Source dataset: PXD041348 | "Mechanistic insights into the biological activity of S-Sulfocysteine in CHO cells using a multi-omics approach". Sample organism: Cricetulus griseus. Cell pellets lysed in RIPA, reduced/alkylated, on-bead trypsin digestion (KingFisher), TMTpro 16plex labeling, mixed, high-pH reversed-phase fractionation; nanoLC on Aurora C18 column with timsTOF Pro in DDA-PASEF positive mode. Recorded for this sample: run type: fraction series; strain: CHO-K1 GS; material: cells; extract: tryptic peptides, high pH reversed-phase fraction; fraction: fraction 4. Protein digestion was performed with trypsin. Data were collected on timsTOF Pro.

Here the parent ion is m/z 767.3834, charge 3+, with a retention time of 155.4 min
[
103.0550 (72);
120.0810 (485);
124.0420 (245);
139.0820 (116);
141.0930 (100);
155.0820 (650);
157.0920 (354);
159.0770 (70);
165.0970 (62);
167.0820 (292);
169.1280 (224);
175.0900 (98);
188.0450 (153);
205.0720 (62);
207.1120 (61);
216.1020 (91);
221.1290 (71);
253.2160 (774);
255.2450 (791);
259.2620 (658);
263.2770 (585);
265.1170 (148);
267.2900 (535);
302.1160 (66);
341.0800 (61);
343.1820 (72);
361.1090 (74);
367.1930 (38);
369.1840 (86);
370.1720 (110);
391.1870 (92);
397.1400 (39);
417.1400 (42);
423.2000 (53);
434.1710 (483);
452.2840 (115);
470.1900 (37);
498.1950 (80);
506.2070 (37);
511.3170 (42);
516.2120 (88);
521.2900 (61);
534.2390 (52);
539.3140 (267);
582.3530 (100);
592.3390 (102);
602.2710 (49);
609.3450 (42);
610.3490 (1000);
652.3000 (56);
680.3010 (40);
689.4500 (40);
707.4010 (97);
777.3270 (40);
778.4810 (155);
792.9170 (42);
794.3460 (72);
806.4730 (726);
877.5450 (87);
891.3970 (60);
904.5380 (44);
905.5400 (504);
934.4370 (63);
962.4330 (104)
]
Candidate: (+304.21)-FSAPVVPSSFNFGGPAPGM(+15.99)N
Probability correct: 90%
Molecular formula: C99[13C]7H155N23[15N]2O30S
Precursor mass error: +0.7 ppm
Backbone bonds with an ion: 8 of 19
Neutral mass: 2299.128 Da
Order taken from the database: P7-G14, P15-A16, P17-N20
Peaks accounted for:
[
103.0550 (72) n/a;
120.0810 (485) imm(F);
124.0420 (245) n/a;
139.0820 (116) n/a;
141.0930 (100) n/a;
155.0820 (650) n/a;
157.0920 (354) n/a;
159.0770 (70) n/a;
165.0970 (62) n/a;
167.0820 (292) n/a;
169.1280 (224) n/a;
175.0900 (98) n/a;
188.0450 (153) n/a;
205.0720 (62) n/a;
207.1120 (61) n/a;
216.1020 (91) n/a;
221.1290 (71) n/a;
253.2160 (774) n/a;
255.2450 (791) n/a;
259.2620 (658) n/a;
263.2770 (585) n/a;
265.1170 (148) n/a;
267.2900 (535) n/a;
302.1160 (66) int PGM(+15.99);
341.0800 (61) n/a;
343.1820 (72) n/a;
361.1090 (74) n/a;
367.1930 (38) n/a;
369.1840 (86) n/a;
370.1720 (110) y(4)-CH4SO;
391.1870 (92) n/a;
397.1400 (39) n/a;
417.1400 (42) y(4)-NH3;
423.2000 (53) n/a;
434.1710 (483) y(4);
452.2840 (115) b(1);
470.1900 (37) n/a;
498.1950 (80) n/a;
506.2070 (37) n/a;
511.3170 (42) a(2);
516.2120 (88) n/a;
521.2900 (61) n/a;
534.2390 (52) n/a;
539.3140 (267) b(2);
582.3530 (100) a(3);
592.3390 (102) b(3)-H2O;
602.2710 (49) y(6);
609.3450 (42) n/a;
610.3490 (1000) b(3);
652.3000 (56) y(8)-CH4SO;
680.3010 (40) int PSSFNF;
689.4500 (40) n/a;
707.4010 (97) b(4);
777.3270 (40) n/a;
778.4810 (155) a(5);
792.9170 (42) n/a;
794.3460 (72) n/a;
806.4730 (726) b(5);
877.5450 (87) a(6);
891.3970 (60) n/a;
904.5380 (44) n/a;
905.5400 (504) b(6);
934.4370 (63) n/a;
962.4330 (104) n/a
]